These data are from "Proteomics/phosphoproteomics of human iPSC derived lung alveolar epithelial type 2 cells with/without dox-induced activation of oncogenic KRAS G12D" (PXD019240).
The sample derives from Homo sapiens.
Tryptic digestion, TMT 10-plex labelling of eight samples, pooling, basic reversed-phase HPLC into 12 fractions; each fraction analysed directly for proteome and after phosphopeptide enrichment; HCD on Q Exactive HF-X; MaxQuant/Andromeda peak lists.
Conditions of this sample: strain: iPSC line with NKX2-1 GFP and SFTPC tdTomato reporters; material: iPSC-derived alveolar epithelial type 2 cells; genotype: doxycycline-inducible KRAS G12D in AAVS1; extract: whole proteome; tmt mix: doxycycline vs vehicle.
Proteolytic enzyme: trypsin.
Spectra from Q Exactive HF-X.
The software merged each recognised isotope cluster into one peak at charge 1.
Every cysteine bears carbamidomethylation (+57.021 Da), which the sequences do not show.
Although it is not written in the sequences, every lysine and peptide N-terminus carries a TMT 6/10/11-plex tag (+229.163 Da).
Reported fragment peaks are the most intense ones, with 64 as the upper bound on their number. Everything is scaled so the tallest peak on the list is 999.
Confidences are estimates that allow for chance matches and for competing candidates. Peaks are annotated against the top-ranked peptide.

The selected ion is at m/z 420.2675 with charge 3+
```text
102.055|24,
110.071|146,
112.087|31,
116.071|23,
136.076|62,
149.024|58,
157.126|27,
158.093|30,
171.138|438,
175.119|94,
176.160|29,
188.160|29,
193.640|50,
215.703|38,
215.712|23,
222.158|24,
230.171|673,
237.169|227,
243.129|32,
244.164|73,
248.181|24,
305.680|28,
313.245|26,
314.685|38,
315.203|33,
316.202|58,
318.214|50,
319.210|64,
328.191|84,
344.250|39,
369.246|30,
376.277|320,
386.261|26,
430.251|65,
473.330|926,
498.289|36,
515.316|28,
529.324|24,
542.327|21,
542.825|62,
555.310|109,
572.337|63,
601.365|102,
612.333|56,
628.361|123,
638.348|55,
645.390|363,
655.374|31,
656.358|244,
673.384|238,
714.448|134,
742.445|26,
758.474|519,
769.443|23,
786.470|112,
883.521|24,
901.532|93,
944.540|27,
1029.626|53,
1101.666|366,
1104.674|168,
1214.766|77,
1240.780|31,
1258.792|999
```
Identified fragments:
- 376.277: y1 +K
- 473.330: y2 +P
- 237.169: y2 2+
- 193.640: b1 2+ +R
- 515.316: b2 +E
- 572.337: b3 +G
- 673.384: b4 +T
- 786.470: b5 +I
- 883.521: b6 +P
- 498.289: b2-NH3
- 555.310: b3-NH3
- 655.374: b4-H2O
- 656.358: b4-NH3
- 328.191: b4-H2O 2+
- 769.443: b5-NH3
- 645.390: a4
- 758.474: a5
- 1258.792: prec
- 102.055: imm(E)
- 112.087: imm(R-NH3)
- 230.171: cleaved tag
Suggested sequence: REGTIPK, 0.99
PTMs: only the fixed ones | Precursor mass error: -0.3 ppm | Bond coverage: 6 of 6 | Protein match: Cation-independent mannose-6-phosphate receptor (IGF2R, P11717) | Residues: 293-299 | Protein's organism: Homo sapiens | Neutral mass: 1257.781 Da | Order not fixed by the main ion series: none